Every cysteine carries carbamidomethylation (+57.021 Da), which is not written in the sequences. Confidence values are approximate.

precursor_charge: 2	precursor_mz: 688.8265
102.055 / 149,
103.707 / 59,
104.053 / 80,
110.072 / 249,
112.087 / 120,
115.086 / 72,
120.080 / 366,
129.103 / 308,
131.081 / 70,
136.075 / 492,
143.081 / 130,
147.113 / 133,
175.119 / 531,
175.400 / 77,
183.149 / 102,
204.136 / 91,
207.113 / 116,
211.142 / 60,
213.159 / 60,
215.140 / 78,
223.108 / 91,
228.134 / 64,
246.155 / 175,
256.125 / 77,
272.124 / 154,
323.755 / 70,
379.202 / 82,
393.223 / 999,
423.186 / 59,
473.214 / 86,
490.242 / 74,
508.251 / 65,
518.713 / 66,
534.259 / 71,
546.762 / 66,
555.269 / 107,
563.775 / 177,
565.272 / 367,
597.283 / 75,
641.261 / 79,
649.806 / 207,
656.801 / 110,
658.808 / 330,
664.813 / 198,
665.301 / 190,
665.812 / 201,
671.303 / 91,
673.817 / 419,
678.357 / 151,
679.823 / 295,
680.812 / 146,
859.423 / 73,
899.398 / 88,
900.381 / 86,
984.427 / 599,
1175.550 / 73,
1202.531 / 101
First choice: YSPISELGDFAR with a sodium ion in place of a proton (+21.982 Da); the site is not settled (confidence 90%)
Source protein: Transcriptional regulator for sigma-G-dependent genes (BATR1942_18890, A0ABM5M3G8)
Protein positions: 49-60
Observed mass: 1375.638 Da
Peak annotations: 112.09 = immonium R-NH3, 120.08 = immonium F, 136.08 = immonium Y, 175.12 = y1, 183.15 = int(PI-CO), 211.14 = int(PI), 223.11 = a2, 246.16 = y2, 393.22 = y3, 490.24 = y4-H2O, 508.25 = y4, 555.27 = y10-NH3^2+, 563.78 = y10^2+, 565.27 = y5, 678.36 = y6, 679.82 = parent-H2O^2+, 984.43 = b9, 1202.53 = b11

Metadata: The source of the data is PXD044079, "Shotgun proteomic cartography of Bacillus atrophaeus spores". The specimen is from Bacillus atrophaeus ATCC 9372. Peptides were generated by digestion with trypsin. Mass spectrometer used: Q Exactive HF.